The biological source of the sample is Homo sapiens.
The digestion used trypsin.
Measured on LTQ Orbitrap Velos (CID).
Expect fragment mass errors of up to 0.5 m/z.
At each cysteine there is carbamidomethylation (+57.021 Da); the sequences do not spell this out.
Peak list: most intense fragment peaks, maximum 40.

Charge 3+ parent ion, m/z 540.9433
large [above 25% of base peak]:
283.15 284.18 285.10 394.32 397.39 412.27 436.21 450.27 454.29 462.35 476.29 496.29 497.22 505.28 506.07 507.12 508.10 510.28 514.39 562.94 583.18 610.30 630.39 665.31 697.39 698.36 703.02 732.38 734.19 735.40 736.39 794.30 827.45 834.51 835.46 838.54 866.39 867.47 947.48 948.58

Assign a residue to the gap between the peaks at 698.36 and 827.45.
The spacing of 129.09 matches glutamate (E), whose residue mass is 129.04.

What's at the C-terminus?
Lysine (K).

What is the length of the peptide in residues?
14 amino acid residues.

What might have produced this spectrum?
K[Label:13C(6)15N(2)]CSLPAEEDSVLEK[Label:13C(6)15N(2)]
Estimated confidence: confident, 99%

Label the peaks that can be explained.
{"497.22": "b4", "665.31": "b6", "698.36": "y6", "827.45": "y7", "562.94": "y10(2+)", "794.30": "b7", "284.18": "y2", "462.35": "b8(2+)", "496.29": "y4", "514.39": "y9(2+)"}